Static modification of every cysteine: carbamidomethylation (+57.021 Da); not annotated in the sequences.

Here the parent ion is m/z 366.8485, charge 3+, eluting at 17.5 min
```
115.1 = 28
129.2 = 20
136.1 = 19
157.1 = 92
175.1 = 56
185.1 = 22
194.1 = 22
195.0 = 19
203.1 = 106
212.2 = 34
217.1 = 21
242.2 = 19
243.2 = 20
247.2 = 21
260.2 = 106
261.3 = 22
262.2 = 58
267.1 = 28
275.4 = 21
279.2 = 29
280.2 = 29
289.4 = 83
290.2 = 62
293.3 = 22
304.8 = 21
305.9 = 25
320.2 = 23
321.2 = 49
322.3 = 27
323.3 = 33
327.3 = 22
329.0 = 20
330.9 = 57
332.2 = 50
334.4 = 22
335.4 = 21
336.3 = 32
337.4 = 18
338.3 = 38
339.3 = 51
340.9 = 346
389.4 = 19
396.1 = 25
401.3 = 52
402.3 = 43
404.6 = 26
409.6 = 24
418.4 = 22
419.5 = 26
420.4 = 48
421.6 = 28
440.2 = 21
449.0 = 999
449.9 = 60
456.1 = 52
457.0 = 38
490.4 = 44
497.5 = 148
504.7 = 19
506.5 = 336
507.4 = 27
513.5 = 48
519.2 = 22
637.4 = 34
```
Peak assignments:
- 260.2: y2
- 340.9: y5++
- 449.0: y7++
- 506.5: y8++
- 203.1: b2
- 497.5: y8-H2O++
- 175.1: a2
- 136.1: immonium Y
Ranking:
* SDSEYKEIK (confidence 0.99)
Calculated mass: 1097.5241 Da
Intensity explained: 53%
Backbone bonds with an ion: 4 of 8
Organism: Trypanosoma cruzi

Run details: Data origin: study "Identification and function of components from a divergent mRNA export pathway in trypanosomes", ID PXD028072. The biological material was derived from Trypanosoma cruzi Dm28c. The sample: strain: Dm28c; treatment: pull-down bait TceIF4AIII. Proteolytic enzyme: trypsin. Measurements were performed with LTQ Orbitrap XL ETD as the instrument. Fragment tolerance: 0.5 m/z.